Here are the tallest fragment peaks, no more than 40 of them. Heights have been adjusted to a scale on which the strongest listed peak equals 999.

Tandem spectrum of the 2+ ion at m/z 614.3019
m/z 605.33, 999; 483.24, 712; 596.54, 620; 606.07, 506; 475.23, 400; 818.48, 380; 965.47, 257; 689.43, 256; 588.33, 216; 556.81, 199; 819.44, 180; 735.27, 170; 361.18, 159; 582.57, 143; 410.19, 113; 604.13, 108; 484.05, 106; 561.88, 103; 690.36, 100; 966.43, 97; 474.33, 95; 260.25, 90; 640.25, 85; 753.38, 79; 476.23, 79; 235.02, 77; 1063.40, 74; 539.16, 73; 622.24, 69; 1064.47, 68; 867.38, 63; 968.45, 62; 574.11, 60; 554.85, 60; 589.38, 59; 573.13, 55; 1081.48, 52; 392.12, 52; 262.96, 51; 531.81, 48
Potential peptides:
* DFM(ox)ETLNTLK	99%
Molecular formula: C53H86N12O19S | Error: +3.2 ppm | Share of listed intensity explained: 73% | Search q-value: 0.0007 | Measured neutral mass: 1226.589 Da | Order not shown by the fragments: none
Fragment matches: 235.02 (a_2), 260.25 (y_2), 361.18 (y_3), 392.12 (b_3-H2O), 410.19 (b_3), 474.33 (y_8-H2O++), 475.23 (y_4), 476.23 (y_4 iso1), 483.24 (y_8++), 539.16 (b_4), 556.81 (y_9++), 588.33 (y_5), 589.38 (y_5 iso1), 605.33 (prec-H2O++), 622.24 (b_5-H2O), 640.25 (b_5), 689.43 (y_6), 690.36 (y_6 iso1), 735.27 (b_6-H2O), 753.38 (b_6), 818.48 (y_7), 819.44 (y_7 iso1), 867.38 (b_7), 965.47 (y_8), 966.43 (y_8 iso1), 968.45 (b_8), 1063.40 (b_9-H2O), 1081.48 (b_9)

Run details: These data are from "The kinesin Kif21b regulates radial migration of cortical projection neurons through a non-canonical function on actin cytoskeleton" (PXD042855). The sample was sourced from Mus musculus. Sample conditions: material: brain cortex; time: embryonic day 18. Proteolysis was carried out with trypsin. Which instrument and fragmentation? Orbitrap Exploris 480 and CID. Expect fragment mass errors of up to 0.5 m/z.